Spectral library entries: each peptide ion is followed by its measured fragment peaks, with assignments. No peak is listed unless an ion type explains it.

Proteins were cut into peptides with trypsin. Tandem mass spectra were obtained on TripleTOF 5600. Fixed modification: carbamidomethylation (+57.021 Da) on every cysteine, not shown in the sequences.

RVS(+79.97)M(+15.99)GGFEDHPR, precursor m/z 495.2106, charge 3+
110.071 / 0.55 immonium H
112.086 / 0.18 immonium R-NH3
120.081 / 0.83 b2-NH3^2+
175.117 / 0.45 y1
228.180 / 0.12 a2
253.092 / 0.17 DH internal
255.145 / 0.21 y2-NH3
256.178 / 0.35 b2
272.170 / 1.00 y2
325.195 / 0.38 b3-H3PO4
392.199 / 0.10 y3-NH3
409.232 / 0.87 y3
524.257 / 0.45 y4
586.273 / 0.38 b6-H3PO4
620.250 / 0.13 b6-CH4SO
635.292 / 0.22 y5-H2O
653.299 / 0.57 y5
684.255 / 0.14 b6
733.354 / 0.15 b7-H3PO4
782.362 / 0.06 y6-H2O
800.354 / 0.18 y6
831.330 / 0.08 b7
862.394 / 0.06 b8-H3PO4
896.399 / 0.06 y8-H2O
977.415 / 0.11 b9-H3PO4
1075.374 / 0.05 b9
1483.616 / 0.75 precursor
Conf.: high

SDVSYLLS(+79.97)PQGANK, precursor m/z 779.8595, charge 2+
175.072 / 0.04 a2
302.130 / 0.07 b3
389.166 / 0.05 b4
389.214 / 0.07 y4
534.219 / 0.09 b5-H2O
552.234 / 0.05 b5
614.328 / 0.24 y6
647.303 / 0.05 b6-H2O
665.319 / 0.15 b6
683.356 / 0.12 y7-H3PO4
760.391 / 0.05 b7-H2O
796.441 / 0.16 y8-H3PO4
909.498 / 0.09 y9-H3PO4
1007.493 / 0.11 y9
1072.588 / 0.05 y10-H3PO4
1159.602 / 0.11 y11-H3PO4
1170.529 / 0.06 b10
1314.610 / 0.02 b13-H3PO4
1558.709 / 1.00 precursor
Conf.: high

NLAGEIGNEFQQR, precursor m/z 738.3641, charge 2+
120.082 / 0.36 immonium F
175.118 / 0.10 y1
200.140 / 0.20 a2
211.110 / 0.15 b2-NH3
228.132 / 0.27 b2
282.149 / 0.07 b3-NH3
299.171 / 0.17 b3
356.189 / 0.06 b4
431.235 / 0.07 y3
468.212 / 0.06 b5-NH3
485.233 / 0.17 b5
578.308 / 0.21 y4
598.324 / 0.07 b6
729.850 / 0.10 precursor-NH3^2+
821.398 / 0.24 y6
861.401 / 0.10 y7-NH3
878.406 / 1.00 y7
991.497 / 0.58 y8
1102.536 / 0.07 y9-H2O
1159.564 / 0.04 y10-H2O
1160.522 / 0.04 y10-NH3
1177.557 / 0.67 y10
1230.570 / 0.04 y11-H2O
1248.606 / 0.58 y11
Conf.: high